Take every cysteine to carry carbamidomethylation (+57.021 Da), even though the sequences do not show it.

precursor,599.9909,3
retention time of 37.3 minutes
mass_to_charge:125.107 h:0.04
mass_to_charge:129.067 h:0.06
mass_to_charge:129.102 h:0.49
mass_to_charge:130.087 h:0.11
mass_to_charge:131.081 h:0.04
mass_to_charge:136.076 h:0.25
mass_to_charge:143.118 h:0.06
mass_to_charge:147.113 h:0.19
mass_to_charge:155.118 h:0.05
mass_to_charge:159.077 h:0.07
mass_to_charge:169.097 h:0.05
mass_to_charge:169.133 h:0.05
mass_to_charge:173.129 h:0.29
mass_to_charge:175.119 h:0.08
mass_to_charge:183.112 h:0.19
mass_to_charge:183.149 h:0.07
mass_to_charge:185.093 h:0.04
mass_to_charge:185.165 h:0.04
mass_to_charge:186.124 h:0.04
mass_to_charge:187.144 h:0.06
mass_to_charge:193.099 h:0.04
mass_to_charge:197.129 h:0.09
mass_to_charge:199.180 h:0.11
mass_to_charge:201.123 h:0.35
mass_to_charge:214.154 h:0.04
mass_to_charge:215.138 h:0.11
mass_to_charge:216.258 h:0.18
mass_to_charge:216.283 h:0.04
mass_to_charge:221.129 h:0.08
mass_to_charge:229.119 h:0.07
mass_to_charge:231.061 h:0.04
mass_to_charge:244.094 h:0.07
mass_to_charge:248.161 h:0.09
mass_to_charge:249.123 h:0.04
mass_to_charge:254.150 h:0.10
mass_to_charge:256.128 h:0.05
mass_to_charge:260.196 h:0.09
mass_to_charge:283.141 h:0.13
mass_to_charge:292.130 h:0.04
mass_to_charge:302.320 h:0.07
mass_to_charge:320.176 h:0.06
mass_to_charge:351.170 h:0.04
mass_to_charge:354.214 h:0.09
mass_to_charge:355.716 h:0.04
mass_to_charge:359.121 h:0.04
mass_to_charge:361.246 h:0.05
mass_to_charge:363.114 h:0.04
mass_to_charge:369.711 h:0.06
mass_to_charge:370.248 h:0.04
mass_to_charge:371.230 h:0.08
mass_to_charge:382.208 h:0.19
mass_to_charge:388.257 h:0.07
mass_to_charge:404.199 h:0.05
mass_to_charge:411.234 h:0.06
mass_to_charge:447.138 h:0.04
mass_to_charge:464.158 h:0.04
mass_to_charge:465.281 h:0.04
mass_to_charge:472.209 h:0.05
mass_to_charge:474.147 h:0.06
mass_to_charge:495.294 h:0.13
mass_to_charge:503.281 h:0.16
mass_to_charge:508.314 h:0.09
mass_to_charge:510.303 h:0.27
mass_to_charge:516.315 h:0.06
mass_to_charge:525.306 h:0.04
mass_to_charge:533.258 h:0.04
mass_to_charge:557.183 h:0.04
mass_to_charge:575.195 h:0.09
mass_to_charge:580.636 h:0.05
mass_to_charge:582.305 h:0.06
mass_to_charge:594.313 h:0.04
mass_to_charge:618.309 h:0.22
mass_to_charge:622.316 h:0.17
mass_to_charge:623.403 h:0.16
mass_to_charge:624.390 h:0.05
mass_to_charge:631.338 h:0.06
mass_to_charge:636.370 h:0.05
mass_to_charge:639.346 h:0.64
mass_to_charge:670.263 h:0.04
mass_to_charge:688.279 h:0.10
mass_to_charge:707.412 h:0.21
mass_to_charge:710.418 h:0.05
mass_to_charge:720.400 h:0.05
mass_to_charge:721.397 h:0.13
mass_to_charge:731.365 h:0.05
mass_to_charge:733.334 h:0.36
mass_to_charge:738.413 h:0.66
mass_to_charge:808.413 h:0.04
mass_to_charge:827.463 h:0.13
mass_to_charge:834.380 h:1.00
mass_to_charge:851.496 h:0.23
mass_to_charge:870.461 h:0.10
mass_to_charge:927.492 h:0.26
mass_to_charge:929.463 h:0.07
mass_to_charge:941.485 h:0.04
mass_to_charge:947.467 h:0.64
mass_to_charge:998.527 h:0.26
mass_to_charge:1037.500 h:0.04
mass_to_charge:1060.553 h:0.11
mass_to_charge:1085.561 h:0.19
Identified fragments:
ion	m/z
y1-H2O+	129.10
y1-NH3+	130.09
y1+	147.11
internal PA	169.10
internal IT-CO	187.14
internal IT-H2O	197.13
a2+	201.12
internal IT	215.14
b2+	229.12
internal DD	231.06
internal DQ	244.09
b5-H2O++	254.15
y2+	260.20
internal PAN	283.14
b6++	320.18
internal DDQ	359.12
b7++	369.71
y3-NH3+	371.23
internal PANV	382.21
y3+	388.26
internal KPAN	411.23
internal TDDD	447.14
internal DDDQ	474.15
internal PANVL	495.29
y4+	503.28
b5+	525.31
precursor-NH3+++	594.31
y5+	618.31
b6-NH3+	622.32
b6+	639.35
a7+	710.42
b7-H2O+	720.40
y6+	733.33
b7+	738.41
y7+	834.38
b8+	851.50
y8-H2O+	929.46
y8+	947.47
y9+	1060.55
Possible identities:
* DIKPANVLITDDDQLK (confidence 99%)
Mods: none
Calculated mass: 1796.9520 Da
Bonds covered: 12 of 15
Protein match: non-specific serine/threonine protein kinase (QR46_3555, A0A132NQZ6)
Location: 147-162
Protein's organism: Giardia duodenalis
Measured neutral mass: 1796.951 Da

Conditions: Derived from Giardia duodenalis assemblage B. Sample conditions: strain: WBC6; material: trophozoites; genotype: wild type (untransfected); medium: modified TYI-S-33. Digestion of the proteins employed trypsin. Instrument and fragmentation method: Q Exactive HF, HCD.